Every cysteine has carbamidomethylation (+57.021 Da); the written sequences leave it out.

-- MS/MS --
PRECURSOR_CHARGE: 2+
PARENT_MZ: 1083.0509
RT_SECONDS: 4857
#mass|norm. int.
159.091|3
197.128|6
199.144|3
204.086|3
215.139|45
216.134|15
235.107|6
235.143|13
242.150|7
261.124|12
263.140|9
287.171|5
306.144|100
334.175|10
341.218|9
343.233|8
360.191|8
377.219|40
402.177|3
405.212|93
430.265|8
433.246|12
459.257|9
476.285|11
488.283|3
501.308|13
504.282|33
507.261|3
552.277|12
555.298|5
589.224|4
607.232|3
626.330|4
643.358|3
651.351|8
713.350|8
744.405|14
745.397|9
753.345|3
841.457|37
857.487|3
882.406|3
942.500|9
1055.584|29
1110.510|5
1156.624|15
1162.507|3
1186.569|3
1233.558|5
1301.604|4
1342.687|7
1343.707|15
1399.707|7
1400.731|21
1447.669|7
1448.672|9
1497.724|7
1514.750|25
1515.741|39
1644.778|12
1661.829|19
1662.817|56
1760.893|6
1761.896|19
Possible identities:
* AAYVVFN[+0.9840]GGETPTLGWASKPV (0.98)
Matched intensity: 68%
Bond coverage: 14 of 20
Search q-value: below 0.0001
Protein match: Putative aspartyl protease (etp, Q870M3)
Residues: 429-449
Precursor neutral mass: 2164.087 Da
Annotation: W immonium 159.091; y2-H2O 197.128; int VV 199.144; y2 215.139; int SK 216.134; int AY 235.107; int YV-CO 235.143; int YV 263.140; int ASK 287.171; b3 306.144; int AYV 334.175; y3 343.233; a4 377.219; int GWAS 402.177; b4 405.212; y4 430.265; int AYVV 433.246; a5 476.285; y5 501.308; b5 504.282; int PTLGWA 626.330; b6 651.351; y7 744.405; y8 857.487; y10 1055.584; b11 1110.510; y11 1156.624; y13 1342.687; y14 1399.707; y15-NH3 1497.724; y15 1514.750; y15 isotope 1515.741; y16-NH3 1644.778; y16 1661.829; y17 1760.893

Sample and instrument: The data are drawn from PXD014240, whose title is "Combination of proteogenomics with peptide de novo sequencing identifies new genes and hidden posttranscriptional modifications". The sample is from Sordaria macrospora. Experimental condition: strain: R19027 (wild type); genotype: wild type; genome: PRJNA391581; material: mycelium; time: 7 days; medium: BMM liquid medium; method: trypsin digestion, pH 8. Enzymatic digestion was performed using trypsin.